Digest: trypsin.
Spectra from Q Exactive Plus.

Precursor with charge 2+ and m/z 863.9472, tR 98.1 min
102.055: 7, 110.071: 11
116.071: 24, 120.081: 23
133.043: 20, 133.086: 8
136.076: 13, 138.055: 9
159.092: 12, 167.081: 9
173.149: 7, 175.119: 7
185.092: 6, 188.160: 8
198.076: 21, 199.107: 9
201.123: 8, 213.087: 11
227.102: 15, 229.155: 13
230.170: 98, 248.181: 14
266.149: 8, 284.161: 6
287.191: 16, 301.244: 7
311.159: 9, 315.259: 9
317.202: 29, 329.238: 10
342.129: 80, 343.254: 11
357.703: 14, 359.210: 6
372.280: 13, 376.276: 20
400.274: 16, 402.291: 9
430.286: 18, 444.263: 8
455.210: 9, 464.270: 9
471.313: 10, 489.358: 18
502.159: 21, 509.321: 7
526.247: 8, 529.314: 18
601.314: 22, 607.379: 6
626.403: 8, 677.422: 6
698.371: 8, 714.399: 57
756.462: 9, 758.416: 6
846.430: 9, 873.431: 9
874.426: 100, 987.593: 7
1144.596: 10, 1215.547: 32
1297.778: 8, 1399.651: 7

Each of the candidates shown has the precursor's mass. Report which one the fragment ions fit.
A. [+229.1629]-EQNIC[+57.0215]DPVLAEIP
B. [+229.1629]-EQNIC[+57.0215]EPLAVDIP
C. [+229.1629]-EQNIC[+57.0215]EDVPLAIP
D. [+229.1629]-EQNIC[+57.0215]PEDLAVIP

D, that is, [+229.1629]-EQNIC[+57.0215]PEDLAVIP.

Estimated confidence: near certain
Annotated peaks:
y1	116.071
y2	229.155
b1	359.210
b3	601.314
b4	714.399
b5	874.426
b8	1215.547
b10	1399.651
a5	846.430
PED internal	342.129
PEDL internal	455.210
C[+57.0215]PED internal	502.159
PEDLA internal	526.247
imm. E	102.055
imm. C(cam)	133.043
cleaved tag	230.170